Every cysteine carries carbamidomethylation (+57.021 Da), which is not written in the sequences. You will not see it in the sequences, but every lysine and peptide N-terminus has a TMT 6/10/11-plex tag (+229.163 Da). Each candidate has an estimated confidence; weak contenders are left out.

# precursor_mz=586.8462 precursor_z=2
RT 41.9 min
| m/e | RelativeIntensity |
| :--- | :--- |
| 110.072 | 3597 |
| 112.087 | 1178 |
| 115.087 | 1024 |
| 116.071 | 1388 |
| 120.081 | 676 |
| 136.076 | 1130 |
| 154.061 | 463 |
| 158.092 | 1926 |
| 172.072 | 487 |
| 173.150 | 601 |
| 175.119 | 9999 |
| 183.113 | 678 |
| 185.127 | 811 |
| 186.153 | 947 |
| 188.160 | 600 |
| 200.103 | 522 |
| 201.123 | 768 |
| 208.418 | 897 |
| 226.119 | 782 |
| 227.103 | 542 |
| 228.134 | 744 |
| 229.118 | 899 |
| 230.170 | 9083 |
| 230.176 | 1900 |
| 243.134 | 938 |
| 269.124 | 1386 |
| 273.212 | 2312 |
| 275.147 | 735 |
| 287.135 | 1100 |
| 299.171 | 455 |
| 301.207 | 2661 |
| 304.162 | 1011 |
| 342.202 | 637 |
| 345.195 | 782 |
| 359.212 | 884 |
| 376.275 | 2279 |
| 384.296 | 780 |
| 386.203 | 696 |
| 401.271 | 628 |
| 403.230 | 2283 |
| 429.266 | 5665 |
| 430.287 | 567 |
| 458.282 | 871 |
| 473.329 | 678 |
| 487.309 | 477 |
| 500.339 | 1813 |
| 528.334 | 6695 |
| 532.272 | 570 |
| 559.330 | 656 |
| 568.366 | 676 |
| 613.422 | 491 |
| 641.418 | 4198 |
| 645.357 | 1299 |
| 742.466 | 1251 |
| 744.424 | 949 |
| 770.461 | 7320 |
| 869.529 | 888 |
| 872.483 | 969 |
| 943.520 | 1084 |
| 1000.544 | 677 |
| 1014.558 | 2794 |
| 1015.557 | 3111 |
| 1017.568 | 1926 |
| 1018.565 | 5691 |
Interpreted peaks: 112.087 (imm(R-NH3)), 158.092 (y1-NH3), 175.119 (y1), 201.123 (internal EV-CO), 228.134 (internal QV), 229.118 (internal EV), 230.170 (intact tag), 243.134 (internal LE), 273.212 (a1), 287.135 (y2-NH3), 301.207 (b1), 304.162 (y2), 342.202 (internal VLE), 386.203 (y3-NH3), 401.271 (a2), 403.230 (y3), 429.266 (b2), 500.339 (a3), 528.334 (b3), 532.272 (y4), 613.422 (a4), 641.418 (b4), 645.357 (y5), 742.466 (a5), 744.424 (y6), 770.461 (b5), 869.529 (b6), 872.483 (y7)
Leading candidate: AQVLEVER, 99%
Modifications: only the fixed ones
Chemical formula: C48[13C]4H90N13[15N]O16
Theoretical neutral mass: 1171.6764 Da
Explained intensity: 61%
Backbone bonds with an ion: 7 of 7
Species: Homo sapiens
Precursor neutral mass: 1171.678 Da

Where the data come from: The material is from Homo sapiens. Conditions of this sample: run type: fraction series; material: cells; fraction: 2. Proteins were proteolysed with trypsin. Tandem mass spectra were obtained on Q Exactive HF by means of HCD fragmentation.